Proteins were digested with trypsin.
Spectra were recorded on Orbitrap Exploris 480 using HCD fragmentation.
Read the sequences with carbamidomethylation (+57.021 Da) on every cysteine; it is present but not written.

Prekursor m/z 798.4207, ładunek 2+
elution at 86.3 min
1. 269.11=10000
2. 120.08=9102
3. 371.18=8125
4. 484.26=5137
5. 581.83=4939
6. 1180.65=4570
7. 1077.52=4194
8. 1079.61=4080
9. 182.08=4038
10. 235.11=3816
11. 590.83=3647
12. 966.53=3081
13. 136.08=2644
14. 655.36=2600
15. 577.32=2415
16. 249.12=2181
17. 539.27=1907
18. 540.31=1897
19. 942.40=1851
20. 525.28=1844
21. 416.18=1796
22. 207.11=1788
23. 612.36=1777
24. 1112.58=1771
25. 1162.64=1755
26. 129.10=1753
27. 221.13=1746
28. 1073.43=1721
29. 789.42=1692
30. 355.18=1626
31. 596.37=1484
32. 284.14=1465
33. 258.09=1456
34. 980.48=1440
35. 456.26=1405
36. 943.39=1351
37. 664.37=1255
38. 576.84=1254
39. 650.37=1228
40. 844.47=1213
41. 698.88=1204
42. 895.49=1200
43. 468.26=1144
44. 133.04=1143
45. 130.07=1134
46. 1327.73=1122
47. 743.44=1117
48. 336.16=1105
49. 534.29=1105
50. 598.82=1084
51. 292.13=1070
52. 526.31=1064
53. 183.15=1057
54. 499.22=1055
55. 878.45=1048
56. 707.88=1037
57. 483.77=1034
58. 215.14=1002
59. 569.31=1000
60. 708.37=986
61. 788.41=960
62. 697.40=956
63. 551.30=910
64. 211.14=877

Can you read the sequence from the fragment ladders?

The neutral mass calculated from the precursor m/z 798.4207 and charge 2+ is 1594.827 Da.

The y-ion series, read from the C-terminus, with a start of 19.018 (water plus a proton):
y1 182.08: +163.06 = Y
y2 269.11: +87.03 = S
y3 416.18: +147.07 = F
y? 1112.58: +696.40 = a gap (residues unknown)
Subtracting the last y ion from MH+: 483.25 = a gap (residues unknown)

From a start of one proton (1.007), the b ions read from the N-terminal end:
b2 258.09: +257.08 = a mass that would fit C(+57.02) + P, or E + Q
b3 371.18: +113.09 = L/I
b4 484.26: +113.08 = L/I
b5 612.36: +128.10 = K
b7 895.49: +283.13 = a mass that would fit P + W
b8 966.53: +71.04 = A
b9 1079.61: +113.08 = L/I
b10 1180.65: +101.04 = T
b11 1327.73: +147.08 = F
From the last b ion to the whole peptide (MH+ - H2O): 250.09 = a mass that would fit S + Y

Reading, N- to C-terminus: <gap 257.08>LLK<gap 283.13>ALTFSY (unresolved stretches are given as masses). Leu and Ile weigh the same, so both are written L.

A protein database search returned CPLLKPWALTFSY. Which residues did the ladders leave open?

The gap of 257.08 is C(+57.02)P, calculated 257.083.
The gap of 283.13 is PW, calculated 283.132.
The whole peptide comes to 1594.822 Da, against 1594.827 measured.

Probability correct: 99%
Ion assignments: immonium F (120.08); a1 (133.04); immonium Y (136.08); y1 (182.08); int(PL-CO) (183.15); int(FS-CO) (207.11); int(PL) (211.14); int(LT) (215.14); int(TF-CO) (221.13); int(FS) (235.11); int(TF) (249.12); b2 (258.09); y2 (269.11); int(PW) (284.14); int(TFS) (336.16); int(PWA) (355.18); b3 (371.18); y3 (416.18); a4 (456.26); int(PWAL) (468.26); b8++ (483.77); b4 (484.26); y4-H2O (499.22); b9++ (540.31); b10-H2O++ (581.83); b10++ (590.83); b5 (612.36); b11-H2O++ (655.36); b11++ (664.37); b12-H2O++ (698.88); b12++ (707.88); prec-H2O++ (789.42); b7 (895.49); b8 (966.53); b9 (1079.61); y9 (1112.58); b10-H2O (1162.64); b10 (1180.65); b11 (1327.73)